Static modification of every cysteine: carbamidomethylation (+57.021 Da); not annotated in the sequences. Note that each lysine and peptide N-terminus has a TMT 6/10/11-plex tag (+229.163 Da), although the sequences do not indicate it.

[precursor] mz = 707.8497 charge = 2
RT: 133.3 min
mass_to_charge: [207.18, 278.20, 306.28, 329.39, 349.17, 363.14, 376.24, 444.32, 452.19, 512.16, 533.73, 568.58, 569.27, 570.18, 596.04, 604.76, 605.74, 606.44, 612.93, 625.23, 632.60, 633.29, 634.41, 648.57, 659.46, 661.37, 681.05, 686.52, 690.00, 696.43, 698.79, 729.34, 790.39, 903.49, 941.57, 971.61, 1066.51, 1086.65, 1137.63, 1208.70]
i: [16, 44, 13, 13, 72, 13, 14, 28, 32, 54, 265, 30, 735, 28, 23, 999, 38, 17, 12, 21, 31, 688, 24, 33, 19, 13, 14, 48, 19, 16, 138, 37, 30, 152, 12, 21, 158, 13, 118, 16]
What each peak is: y2 207.18, y3 278.20, y4 349.17, y5 512.16, y6 625.23, precursor-18^2 698.79, b5 790.39, b6 903.49, b7 1066.51, b8 1137.63, b9 1208.70
Suggested sequence: VTDNMLYAAGM (99%)
Modifications: only the fixed ones; Molecular formula: C58[13C]4H100N13[15N]O19S2; Calculated mass: 1413.6835 Da; Precursor mass error: +0.9 ppm; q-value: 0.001; From protein: Malic enzyme (PAPYR_8487, A0ABQ8UD51); Position in protein: 406-416; Taxon: Paratrimastix pyriformis; Observed mass: 1413.685 Da; Cleavage: one end was not made by the enzyme

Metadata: The sample was obtained from Paratrimastix pyriformis. The sample: material: cells; tmt channels: differential centrifugation subcellular fractions (LOPIT). Proteolysis: trypsin. Which instrument and fragmentation? Orbitrap Fusion and CID. Fragments were measured at unit resolution, so match them within 0.5 m/z.